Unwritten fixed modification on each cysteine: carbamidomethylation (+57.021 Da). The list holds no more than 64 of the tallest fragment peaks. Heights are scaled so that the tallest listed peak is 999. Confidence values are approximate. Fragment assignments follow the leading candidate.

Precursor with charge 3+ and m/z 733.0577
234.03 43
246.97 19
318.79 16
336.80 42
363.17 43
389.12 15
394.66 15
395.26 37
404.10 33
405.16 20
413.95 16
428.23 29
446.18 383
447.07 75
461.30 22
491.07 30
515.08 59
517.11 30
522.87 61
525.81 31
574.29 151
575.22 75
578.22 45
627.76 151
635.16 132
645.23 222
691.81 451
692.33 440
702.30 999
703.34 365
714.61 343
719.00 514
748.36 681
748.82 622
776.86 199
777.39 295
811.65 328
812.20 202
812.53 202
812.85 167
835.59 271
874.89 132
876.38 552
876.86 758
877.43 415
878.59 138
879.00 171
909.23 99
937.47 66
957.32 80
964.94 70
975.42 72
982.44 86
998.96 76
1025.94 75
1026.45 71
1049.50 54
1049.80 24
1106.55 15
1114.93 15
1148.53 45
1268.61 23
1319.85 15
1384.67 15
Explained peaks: y_2 at 234.03, y_4 at 446.18, y_5 at 574.29, y_6 at 645.23, y_7 at 702.30, y_11 at 1148.53, b_5 at 515.08, b_9++ at 461.30, b_10 at 1049.50, b_12++ at 635.16, b_13++ at 691.81, b_14++ at 748.36, b_15++ at 777.39, b_16++ at 812.20, b_17++ at 876.86, b_19++ at 982.44, b_20++ at 1025.94, y_4-H2O at 428.23, y_4 isotope at 447.07, y_5 isotope at 575.22, y_7 isotope at 703.34
Potential peptides:
  GTEARPPIVQYGLLGAQPDSK | very high, 99%
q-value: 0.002; Protein match: DNA repair protein RAD2 (RAD2, P07276); Taxon: Saccharomyces cerevisiae; Residues the ladder does not order: G1-R5, P6-V9, Y11-G12, P18-D19

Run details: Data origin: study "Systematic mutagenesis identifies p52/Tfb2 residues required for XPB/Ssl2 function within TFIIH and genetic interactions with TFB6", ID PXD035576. Taxonomy: Saccharomyces cerevisiae. Experimental condition: material: Rad3-protein A immunoprecipitate (TFIIH) from whole-cell extract; medium: CSM minus leucine; extract: IgG pull-down, TEV elution, trypsin digest. The proteins underwent trypsin digestion. The measurements were made on Orbitrap Eclipse. Fragment tolerance: 0.5 m/z.